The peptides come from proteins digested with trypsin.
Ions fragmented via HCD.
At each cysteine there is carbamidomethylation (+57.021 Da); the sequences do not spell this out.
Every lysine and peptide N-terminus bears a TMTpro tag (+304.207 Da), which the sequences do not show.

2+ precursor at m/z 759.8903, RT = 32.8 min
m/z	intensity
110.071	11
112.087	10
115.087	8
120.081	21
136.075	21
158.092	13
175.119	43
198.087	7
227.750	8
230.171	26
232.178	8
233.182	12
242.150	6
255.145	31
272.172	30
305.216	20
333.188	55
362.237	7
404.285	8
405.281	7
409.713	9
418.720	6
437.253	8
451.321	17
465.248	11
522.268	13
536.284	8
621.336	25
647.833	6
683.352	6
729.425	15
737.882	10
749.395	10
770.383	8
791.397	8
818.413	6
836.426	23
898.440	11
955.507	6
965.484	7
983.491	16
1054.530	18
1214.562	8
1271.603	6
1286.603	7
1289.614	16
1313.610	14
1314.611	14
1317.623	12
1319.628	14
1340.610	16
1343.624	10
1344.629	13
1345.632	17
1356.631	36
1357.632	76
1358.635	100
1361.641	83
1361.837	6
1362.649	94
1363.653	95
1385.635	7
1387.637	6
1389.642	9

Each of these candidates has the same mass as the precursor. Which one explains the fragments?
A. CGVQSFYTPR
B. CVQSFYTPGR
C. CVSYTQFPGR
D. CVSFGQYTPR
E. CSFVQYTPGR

A
Match counts for b and y ions: 13 for A, 3 for B, 3 for C, 6 for D and 3 for E.

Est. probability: 99%
Fragment ions: y1 (175.12), y2-NH3 (255.15), y2 (272.17), b3 (621.34), b5 (836.43), immonium F (120.08), immonium Y (136.08), intact tag (305.22), y9 (1054.53), b6 (983.49), b2 (522.27), y1-NH3 (158.09), y7 (898.44), b1 (465.25), immonium R-NH3 (112.09), b4 (749.40), a1 (437.25), y4 (536.28), y6 (770.38), b6-H2O (965.48), b5-H2O (818.41), y5 (683.35)